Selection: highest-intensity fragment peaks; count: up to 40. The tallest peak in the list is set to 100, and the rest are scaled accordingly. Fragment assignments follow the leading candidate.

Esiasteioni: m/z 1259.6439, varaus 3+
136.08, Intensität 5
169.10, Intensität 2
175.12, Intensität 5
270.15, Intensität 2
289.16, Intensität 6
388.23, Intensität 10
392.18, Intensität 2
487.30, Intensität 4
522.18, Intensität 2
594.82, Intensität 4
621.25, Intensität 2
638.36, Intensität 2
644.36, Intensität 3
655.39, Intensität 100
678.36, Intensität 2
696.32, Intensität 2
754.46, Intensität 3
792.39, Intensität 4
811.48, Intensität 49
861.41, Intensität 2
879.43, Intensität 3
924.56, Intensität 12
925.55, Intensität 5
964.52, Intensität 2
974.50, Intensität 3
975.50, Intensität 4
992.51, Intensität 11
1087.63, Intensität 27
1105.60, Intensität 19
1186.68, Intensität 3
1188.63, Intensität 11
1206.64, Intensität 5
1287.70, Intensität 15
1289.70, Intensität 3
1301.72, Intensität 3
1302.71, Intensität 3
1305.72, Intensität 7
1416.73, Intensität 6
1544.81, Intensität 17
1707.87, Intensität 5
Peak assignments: y1 +R = 175.12 | y2 +N = 289.16 | y3 +V = 388.23 | y4 +V = 487.30 | y6 +PA = 655.39 | y7 +V = 754.46 | y8 +G = 811.48 | y9 +I = 924.56 | y10 +Y = 1087.63 | y11 +V = 1186.68 | y12 +D = 1301.72 | y13 +D = 1416.73 | y15 +GA = 1544.81 | y16 +Y = 1707.87 | b6 = 678.36 | b7 +N = 792.39 | b8 +S = 879.43 | b9 +I = 992.51 | b10 +L = 1105.60 | b11 +T = 1206.64 | b12 +V = 1305.72 | y6-17 = 638.36 | b8-18 = 861.41 | b9-18 = 974.50 | b9-17 = 975.50 | b11-18 = 1188.63 | b11-18^2 = 594.82 | b12-18 = 1287.70 | b12-18^2 = 644.36 | a9 = 964.52 | internal PA = 169.10 | internal YLD = 392.18 | Imm-Y = 136.08
Matches:
1) AILHNENSILTVSTYLDGQYGADDVYIGVPAVVNR, 0.99
Modified residues: none; Molecular formula: C168H262N44O55; Calculated monoisotopic mass: 3775.9057 Da; Precursor mass error: +1.1 ppm; Explained intensity: 95%; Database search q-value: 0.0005; Neutral mass: 3775.910 Da; Residues whose order the peaks leave open: A1-E6, S13-Q19, G21-A22, P30-A31

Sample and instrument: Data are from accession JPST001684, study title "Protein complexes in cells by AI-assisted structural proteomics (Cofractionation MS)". Species sampled: Bacillus subtilis subsp. subtilis str. 168. Cleavage enzyme: trypsin. Which instrument? Q Exactive.